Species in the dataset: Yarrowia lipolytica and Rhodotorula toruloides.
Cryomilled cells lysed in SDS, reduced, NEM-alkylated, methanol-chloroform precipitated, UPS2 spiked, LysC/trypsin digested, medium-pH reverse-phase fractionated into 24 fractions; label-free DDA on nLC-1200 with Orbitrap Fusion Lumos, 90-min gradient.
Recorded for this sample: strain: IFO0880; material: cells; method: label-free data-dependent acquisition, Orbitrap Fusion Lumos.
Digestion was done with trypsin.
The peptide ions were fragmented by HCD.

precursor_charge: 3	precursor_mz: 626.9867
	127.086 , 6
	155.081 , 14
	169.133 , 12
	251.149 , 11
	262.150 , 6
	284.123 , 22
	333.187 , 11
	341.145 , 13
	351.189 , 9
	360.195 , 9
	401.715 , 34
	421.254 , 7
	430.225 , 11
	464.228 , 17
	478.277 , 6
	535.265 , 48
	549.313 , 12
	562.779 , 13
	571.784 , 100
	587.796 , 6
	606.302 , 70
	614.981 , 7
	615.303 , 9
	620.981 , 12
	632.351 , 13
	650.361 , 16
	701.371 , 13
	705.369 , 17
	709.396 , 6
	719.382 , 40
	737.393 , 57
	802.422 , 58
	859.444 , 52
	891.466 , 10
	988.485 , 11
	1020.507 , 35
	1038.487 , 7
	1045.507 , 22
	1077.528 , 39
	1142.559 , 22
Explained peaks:
127.086 → PG-CO internal
155.081 → PG internal
251.149 → b2
262.150 → y2
284.123 → PGE internal
333.187 → y3
341.145 → PGEG internal
360.195 → b8-H2O 2+
401.715 → y8 2+
421.254 → b4
430.225 → y9 2+
464.228 → y4
478.277 → b5
535.265 → y5
549.313 → b6
562.779 → y12-H2O 2+
571.784 → y12 2+
587.796 → b13 2+
606.302 → y6
615.303 → y13 2+
620.981 → precursor-H2O 3+
632.351 → b7-H2O
650.361 → b7
705.369 → y7
709.396 → a8
719.382 → b8-H2O
737.393 → b8
802.422 → y8
859.444 → y9
891.466 → b10
988.485 → y10
1020.507 → b11
1045.507 → y11
1077.528 → b12
1142.559 → y12
Sequence: HLGIGATSPGEGPVAAMASR
Reliability: 0.99
Next best: none found
PTMs: none
Elemental formula: C79H131N25O26S
Bond coverage: 16 of 19
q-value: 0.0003
Measured neutral mass: 1877.938 Da